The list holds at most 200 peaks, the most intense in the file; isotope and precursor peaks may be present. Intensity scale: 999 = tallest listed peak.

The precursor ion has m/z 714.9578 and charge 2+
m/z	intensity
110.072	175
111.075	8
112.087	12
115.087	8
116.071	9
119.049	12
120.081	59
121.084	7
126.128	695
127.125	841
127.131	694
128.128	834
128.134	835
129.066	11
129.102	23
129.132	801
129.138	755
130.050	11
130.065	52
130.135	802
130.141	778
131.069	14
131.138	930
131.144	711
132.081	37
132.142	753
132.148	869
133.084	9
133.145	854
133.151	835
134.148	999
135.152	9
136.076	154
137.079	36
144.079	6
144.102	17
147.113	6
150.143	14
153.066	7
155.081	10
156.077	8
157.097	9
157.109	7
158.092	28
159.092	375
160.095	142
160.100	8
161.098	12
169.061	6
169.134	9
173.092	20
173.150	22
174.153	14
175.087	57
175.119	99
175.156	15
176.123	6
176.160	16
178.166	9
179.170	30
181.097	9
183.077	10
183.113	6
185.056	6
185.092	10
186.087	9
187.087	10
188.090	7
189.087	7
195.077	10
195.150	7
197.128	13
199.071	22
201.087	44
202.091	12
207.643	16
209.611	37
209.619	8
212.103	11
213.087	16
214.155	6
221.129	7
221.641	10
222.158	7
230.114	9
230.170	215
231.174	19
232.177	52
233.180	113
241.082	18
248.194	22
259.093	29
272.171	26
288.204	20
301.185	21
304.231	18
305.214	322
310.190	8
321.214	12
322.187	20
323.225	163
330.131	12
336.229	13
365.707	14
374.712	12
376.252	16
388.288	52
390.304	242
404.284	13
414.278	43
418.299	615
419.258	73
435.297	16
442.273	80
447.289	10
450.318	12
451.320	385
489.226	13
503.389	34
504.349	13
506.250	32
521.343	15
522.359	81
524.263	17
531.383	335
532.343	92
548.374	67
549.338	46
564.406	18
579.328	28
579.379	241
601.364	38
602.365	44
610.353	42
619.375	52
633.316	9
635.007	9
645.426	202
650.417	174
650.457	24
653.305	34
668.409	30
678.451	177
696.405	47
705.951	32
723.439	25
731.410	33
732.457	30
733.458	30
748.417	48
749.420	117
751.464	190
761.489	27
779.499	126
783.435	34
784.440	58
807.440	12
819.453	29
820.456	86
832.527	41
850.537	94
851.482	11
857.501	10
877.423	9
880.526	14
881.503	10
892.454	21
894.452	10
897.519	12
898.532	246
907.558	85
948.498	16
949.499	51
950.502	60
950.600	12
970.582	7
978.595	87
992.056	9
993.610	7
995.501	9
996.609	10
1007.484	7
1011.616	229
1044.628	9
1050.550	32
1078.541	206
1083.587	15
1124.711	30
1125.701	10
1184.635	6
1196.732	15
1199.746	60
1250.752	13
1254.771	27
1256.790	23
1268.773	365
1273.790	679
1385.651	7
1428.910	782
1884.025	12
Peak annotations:
mz,ion
120.081,immonium F
121.084,immonium F iso1
126.128,tag reporter
127.125,tag reporter
127.131,tag reporter
128.128,tag reporter
128.134,tag reporter
129.132,tag reporter
129.138,tag reporter
130.135,tag reporter
130.141,tag reporter
131.138,tag reporter
131.144,tag reporter
132.142,tag reporter
132.148,tag reporter
133.145,tag reporter
133.151,tag reporter
134.148,tag reporter
135.152,tag reporter
212.103,internal TAG-H2O
230.114,internal TAG
305.214,intact tag
390.304,a1
418.299,b1
451.320,y1
503.389,a2
504.349,y2-H2O
522.359,y2
531.383,b2
579.379,y3
650.417,y4
650.457,a3
678.451,b3
705.951,precursor-H2O^2
733.458,y5-H2O
751.464,y5
761.489,b4-H2O
779.499,b4
832.527,b5-H2O
850.537,b5
880.526,y6-H2O
881.503,y6-NH3
898.532,y6
907.558,b6
950.600,a7
978.595,b7
993.610,y7-H2O
1011.616,y7
1428.910,precursor
Proposed peptide: (tmtpro)-IIFTAGAK(tmtpro) - 99%
Modifications: a TMTpro tag on the N-terminus and a TMTpro tag on K8 | Theoretical neutral mass: 1427.8997 Da | Mass error: +0.9 ppm | Backbone bonds with an ion: 7 of 7 | Protein match: Leucyl-cystinyl aminopeptidase (LNPEP, A0A9F2QXR8) | Position in protein: 862-869 | Species: Python bivittatus | Stretches of unproven order: none

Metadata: Species: Python bivittatus. The sample was digested using trypsin. Tandem mass spectra were obtained on Q Exactive HF-X. Where isotope peaks gave a fragment's charge, it was converted to its singly charged m/z.